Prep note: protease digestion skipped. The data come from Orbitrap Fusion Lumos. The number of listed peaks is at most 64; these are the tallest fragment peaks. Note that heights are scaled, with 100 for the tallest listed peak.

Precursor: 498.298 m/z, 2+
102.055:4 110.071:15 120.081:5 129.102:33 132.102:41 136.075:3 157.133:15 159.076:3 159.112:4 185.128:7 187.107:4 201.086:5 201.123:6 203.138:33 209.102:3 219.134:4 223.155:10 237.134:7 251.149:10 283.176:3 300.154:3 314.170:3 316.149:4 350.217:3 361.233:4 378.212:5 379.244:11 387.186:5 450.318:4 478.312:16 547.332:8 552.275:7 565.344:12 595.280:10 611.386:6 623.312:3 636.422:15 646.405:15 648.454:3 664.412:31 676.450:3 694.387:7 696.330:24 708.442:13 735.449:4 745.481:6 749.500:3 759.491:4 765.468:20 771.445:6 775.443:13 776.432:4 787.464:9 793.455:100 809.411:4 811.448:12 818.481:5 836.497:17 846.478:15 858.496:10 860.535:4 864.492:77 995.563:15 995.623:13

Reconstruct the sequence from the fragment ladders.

With m/z 498.298 and charge 2+, the precursor has a neutral mass of 994.581 Da.

The b series is read from the N-terminus and starts from a proton (1.007):
b ion 379.244: +378.237 = unidentified residues
b ion 478.312: +99.068 = V
b ion 565.344: +87.032 = S
b ion 664.412: +99.068 = V
b ion 793.455: +129.043 = E
b ion 864.492: +71.037 = A
What is left from the last b ion to MH+ less water: 113.09 = L/I

These singly charged ions give only part of the sequence: {378.237}VSVEAL. Mass does not tell L from I, so L stands for either.

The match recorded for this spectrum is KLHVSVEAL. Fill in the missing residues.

KLH accounts for the 378.237 gap (calc. 378.238).
Its calculated mass is 994.581 Da, and the precursor gives 994.581.

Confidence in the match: very strong, 99%
Identified fragments: 793.46 is b_7, 864.49 is b_8, 132.10 is y_1, 203.14 is y_2, 664.41 is b_6, 836.50 is a_8, 478.31 is b_4, 646.41 is b_6-H2O, 636.42 is a_6, 110.07 is H immonium, 846.48 is b_8-H2O, 775.44 is b_7-H2O, 565.34 is b_5, 379.24 is b_3, 223.16 is internal LH-CO, 251.15 is internal LH, 547.33 is b_5-H2O, 185.13 is y_2-H2O, 237.13 is internal HV, 201.09 is internal EA, 387.19 is internal SVEA, 102.06 is E immonium, 187.11 is internal VS, 776.43 is b_7-NH3, 316.15 is internal SVE, 159.11 is internal VS-CO, 450.32 is a_4, 361.23 is b_3-H2O, 314.17 is y_3-H2O, 283.18 is b_5²⁺, 300.15 is internal VEA, 350.22 is internal LHV